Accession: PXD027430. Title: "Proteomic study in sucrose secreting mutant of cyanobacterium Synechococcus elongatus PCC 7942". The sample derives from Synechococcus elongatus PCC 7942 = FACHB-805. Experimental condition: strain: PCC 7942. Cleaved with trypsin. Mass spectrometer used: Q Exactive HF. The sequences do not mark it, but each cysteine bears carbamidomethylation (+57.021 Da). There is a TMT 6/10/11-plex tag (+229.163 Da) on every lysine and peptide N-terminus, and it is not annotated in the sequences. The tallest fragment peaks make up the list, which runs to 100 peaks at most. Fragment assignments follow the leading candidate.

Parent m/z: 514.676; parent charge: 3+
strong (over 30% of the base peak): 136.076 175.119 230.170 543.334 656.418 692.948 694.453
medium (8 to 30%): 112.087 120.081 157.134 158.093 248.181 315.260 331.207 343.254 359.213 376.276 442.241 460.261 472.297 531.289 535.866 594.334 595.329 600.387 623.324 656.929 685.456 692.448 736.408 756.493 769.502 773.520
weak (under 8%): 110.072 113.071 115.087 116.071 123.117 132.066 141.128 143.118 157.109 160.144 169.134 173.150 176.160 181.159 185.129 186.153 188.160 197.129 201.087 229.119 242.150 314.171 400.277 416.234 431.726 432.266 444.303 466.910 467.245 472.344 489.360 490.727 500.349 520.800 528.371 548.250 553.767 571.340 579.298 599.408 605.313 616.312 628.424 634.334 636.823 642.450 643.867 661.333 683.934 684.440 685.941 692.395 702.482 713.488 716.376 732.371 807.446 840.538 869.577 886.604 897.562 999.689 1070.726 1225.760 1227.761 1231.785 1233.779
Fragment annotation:
112.09 → immonium R-NH3
157.11 → y1-H2O
158.09 → y1-NH3
175.12 → y1
230.17 → intact tag
242.15 → internal IAG
314.17 → internal EAL
315.26 → a1
343.25 → b1
444.30 → a2
472.30 → b2
500.35 → y7^2
528.37 → internal GLK
535.87 → y8^2
543.33 → b3
599.41 → internal AGLK
600.39 → y9^2
628.42 → a4
656.42 → b4
685.46 → y4-NH3
702.48 → y4
756.49 → y5-NH3
769.50 → b5
773.52 → y5
840.54 → b6
869.58 → y6-NH3
886.60 → y6
897.56 → b7
999.69 → y7
1070.73 → y8
Top hit: LEALIAGLKR
Probability: 99%
Modifications: only the fixed ones; Chemical formula: C65[13C]8H130N16[15N]2O17; Monoisotopic mass: 1541.0070 Da; Bond coverage: 8 of 9; Protein: Glutamine--fructose-6-phosphate aminotransferase [isomerizing] (glmS, Q31QV3); Protein positions: 464-473; Protein's organism: Synechococcus elongatus